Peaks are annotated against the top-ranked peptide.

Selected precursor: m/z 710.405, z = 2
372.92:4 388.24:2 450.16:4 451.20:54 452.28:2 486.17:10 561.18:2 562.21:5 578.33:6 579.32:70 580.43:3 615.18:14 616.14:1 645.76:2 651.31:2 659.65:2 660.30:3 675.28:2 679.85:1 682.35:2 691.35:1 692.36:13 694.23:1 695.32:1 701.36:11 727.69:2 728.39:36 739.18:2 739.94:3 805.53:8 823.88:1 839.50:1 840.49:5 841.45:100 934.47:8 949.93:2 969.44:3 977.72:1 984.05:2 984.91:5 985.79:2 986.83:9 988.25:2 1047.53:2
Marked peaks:
451.20	y1
579.32	y2
692.36	y3
805.53	y4
934.47	y5
645.76	y8++
486.17	b4
615.18	b5
728.39	b6
841.45	b7
969.44	b8
562.21	y2-NH3
701.36	prec-H2O++
452.28	y1 isotope
580.43	y2 isotope
616.14	b5 isotope
Sequence: [Acetyl]-SNEIELLQK[iTRAQ8plex]
P(correct): 99%
Chemical formula: C55[13C]7H106N15[15N]O21
Monoisotopic mass: 1418.7924 Da
Intensity explained: 83%
Protein match: Uncharacterized protein MRP8 (MRP8, P35719)
Neutral mass: 1418.795 Da

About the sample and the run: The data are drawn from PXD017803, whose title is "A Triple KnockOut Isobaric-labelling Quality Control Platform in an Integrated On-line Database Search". The sample was prepared from Saccharomyces cerevisiae. Enzymatic digestion was performed using trypsin. MS2 fragmentation method: CID. Fragment m/z values are accurate only to about 0.5.